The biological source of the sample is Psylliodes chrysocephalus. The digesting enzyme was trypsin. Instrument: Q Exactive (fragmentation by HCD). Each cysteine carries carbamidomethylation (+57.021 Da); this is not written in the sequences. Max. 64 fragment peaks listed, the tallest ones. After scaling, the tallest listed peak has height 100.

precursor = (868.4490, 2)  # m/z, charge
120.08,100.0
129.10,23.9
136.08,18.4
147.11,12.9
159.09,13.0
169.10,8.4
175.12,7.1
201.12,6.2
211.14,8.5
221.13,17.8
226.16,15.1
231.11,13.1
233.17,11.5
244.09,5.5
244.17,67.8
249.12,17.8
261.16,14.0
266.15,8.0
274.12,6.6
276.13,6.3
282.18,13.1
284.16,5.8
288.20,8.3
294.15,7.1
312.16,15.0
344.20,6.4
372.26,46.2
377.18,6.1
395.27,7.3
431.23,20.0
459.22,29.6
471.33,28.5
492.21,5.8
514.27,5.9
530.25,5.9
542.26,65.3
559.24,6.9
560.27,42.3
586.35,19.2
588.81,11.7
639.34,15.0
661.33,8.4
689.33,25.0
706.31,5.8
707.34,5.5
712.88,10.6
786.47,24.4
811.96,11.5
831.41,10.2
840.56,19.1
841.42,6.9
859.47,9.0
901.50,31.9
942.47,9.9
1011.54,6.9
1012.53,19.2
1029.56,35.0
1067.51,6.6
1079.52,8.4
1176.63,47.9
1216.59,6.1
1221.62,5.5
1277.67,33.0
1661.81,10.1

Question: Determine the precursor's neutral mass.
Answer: In daltons, 1734.883, from (m/z − 1.00728) × 2.

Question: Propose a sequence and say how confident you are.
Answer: (-17.03)-QSLFTFQDSIDVKPK - firm, 99%

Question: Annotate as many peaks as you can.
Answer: y1 147.11, y2 244.17, y3 372.26, y4 471.33, y5 586.35, y7 786.47, y8 901.50, y9 1029.56, y10 1176.63, y10(2+) 588.81, y11 1277.67, y11(2+) 639.34, y12(2+) 712.88, b3 312.16, b4 459.22, b5 560.27, b6 707.34, y1-18 129.10, y2-18 226.16, y9-18 1011.54, y9-17 1012.53, b3-18 294.15, b5-18 542.26, b6-18 689.33, a3 284.16, a4 431.23, int. SL 201.12, int. FT-28 221.13, int. FT-18 231.11, int. LF-28 233.17, int. QD 244.09, int. FT 249.12, int. LF 261.16, int. FQ 276.13, int. TFQ 377.18, int. TFQD 492.21, imm. F 120.08

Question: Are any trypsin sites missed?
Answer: Count: 0.